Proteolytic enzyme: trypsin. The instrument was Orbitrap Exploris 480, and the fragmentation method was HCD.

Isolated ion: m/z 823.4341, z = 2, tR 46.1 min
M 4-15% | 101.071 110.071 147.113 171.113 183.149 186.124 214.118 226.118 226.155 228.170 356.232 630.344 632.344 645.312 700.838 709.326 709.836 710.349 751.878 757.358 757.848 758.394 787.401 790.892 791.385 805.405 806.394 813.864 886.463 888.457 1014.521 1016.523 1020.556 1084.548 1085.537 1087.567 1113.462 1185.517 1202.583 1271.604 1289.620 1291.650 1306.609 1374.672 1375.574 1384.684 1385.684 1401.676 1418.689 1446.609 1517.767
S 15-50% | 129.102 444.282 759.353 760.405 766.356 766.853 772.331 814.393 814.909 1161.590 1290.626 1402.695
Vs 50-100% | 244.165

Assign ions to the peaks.
mz,ion
147.11,y1 +K
244.17,y2 +P
444.28,y4 +SL
630.34,y6 +AD
758.39,y7 +Q
886.46,y8 +Q
1014.52,y9 +Q
1161.59,y10 +F
1290.63,y11 +E
1418.69,y12 +Q
709.84,y12++
1517.77,y13 +V
228.17,b2 +KV
356.23,b3 +Q
632.34,b5 +EF
760.41,b6 +Q
888.46,b7 +Q
1016.52,b8 +Q
1087.57,b9 +A
1202.58,b10 +D
1289.62,b11 +S
645.31,b11++
1402.70,b12 +L
129.10,y1-H2O
226.16,y2-H2O
1401.68,y12-NH3
700.84,y12-H2O++
1271.60,b11-H2O
1384.68,b12-H2O
1385.68,b12-NH3
814.91,p-NH3++
101.07,Q immonium

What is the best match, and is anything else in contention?
KVQEFQQQADSLPK
Confidence: 0.99